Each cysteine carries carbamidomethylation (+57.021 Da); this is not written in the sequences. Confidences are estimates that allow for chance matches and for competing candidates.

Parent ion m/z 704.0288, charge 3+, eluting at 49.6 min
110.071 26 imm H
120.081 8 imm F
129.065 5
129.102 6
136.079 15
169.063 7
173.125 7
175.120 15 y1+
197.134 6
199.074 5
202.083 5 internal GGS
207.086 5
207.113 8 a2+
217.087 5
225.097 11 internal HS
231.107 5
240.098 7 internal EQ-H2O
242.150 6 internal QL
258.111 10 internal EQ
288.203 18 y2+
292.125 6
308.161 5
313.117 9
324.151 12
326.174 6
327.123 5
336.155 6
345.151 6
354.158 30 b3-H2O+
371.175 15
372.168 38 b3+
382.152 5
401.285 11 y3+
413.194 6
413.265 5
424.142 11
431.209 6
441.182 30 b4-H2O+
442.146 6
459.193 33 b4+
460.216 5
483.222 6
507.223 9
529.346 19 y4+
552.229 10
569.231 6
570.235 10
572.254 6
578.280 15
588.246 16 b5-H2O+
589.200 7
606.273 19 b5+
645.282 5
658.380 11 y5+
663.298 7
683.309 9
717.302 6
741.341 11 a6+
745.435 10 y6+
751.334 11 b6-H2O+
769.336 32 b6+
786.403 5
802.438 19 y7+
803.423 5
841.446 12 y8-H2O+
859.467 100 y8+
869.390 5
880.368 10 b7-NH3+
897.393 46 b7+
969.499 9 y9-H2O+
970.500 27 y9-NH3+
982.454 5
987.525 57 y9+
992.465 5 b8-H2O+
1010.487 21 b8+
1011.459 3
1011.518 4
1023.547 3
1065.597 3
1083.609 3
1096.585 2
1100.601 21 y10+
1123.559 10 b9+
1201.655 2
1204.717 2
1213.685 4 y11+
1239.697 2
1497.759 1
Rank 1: SFHSFYQLLQGGSEQILR (prob. 99%)
Chemical formula: C96H144N26O28 | Share of listed intensity explained: 69% | Bonds covered: 15 of 17 | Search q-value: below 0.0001 | From protein: Unconventional myosin-Id (MYO1D, G1SVB5) | Location: 215-232

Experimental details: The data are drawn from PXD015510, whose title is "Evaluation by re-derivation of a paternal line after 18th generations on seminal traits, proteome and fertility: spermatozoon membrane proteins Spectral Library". Organism(s): Oryctolagus cuniculus cuniculus. enzyme=trypsin. The instrument was TripleTOF 5600.